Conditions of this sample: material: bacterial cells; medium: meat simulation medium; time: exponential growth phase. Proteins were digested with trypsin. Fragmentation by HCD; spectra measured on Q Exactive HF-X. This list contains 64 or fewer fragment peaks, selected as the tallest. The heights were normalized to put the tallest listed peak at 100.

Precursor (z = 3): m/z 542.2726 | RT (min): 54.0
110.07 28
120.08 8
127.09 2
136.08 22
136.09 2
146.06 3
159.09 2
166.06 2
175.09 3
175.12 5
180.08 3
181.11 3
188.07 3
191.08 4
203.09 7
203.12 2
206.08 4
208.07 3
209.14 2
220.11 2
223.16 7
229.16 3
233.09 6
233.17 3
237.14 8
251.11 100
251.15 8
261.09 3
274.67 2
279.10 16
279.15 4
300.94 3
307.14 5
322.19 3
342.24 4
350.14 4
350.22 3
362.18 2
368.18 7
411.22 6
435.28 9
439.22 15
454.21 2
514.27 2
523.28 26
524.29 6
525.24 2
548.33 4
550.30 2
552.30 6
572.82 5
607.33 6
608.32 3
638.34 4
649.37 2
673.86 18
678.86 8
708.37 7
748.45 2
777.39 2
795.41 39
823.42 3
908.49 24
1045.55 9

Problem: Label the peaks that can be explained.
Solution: 175.12 (y1+ +R); 322.19 (y2+ +F); 435.28 (y3+ +I); 550.30 (y4+ +D); 607.33 (y5+ +G); 708.37 (y6+ +T); 795.41 (y7+ +S); 908.49 (y8+ +I); 1045.55 (y9+ +H); 523.28 (y9++); 572.82 (y10++ +V); 638.34 (y11++ +M); 673.86 (y12++ +A); 279.10 (b2+ +DY); 350.14 (b3+ +A); 777.39 (y7-H2O+); 514.27 (y9-H2O++); 261.09 (b2-H2O+); 251.11 (a2+); 175.09 (AM-CO internal); 203.09 (AM internal); 209.14 (VH-CO internal); 237.14 (VH internal); 368.18 (MVH internal); 439.22 (AMVH internal); 110.07 (immonium H); 120.08 (immonium F); 136.08 (immonium Y)

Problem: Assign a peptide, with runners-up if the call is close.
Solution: DYAMVHISTGDIFR
Estimated confidence: confident, 99%
Other candidates: n/a

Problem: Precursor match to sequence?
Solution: Error +15.0 ppm vs. calculated m/z 542.2645.

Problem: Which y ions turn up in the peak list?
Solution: y1, y2, y3, y4, y5, y6, y7, y8, y9, y10, y11 and y12.

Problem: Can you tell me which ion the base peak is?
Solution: The peak at m/z 251.11 is a2+: the first 2 residues (DY), charge 1+, minus CO.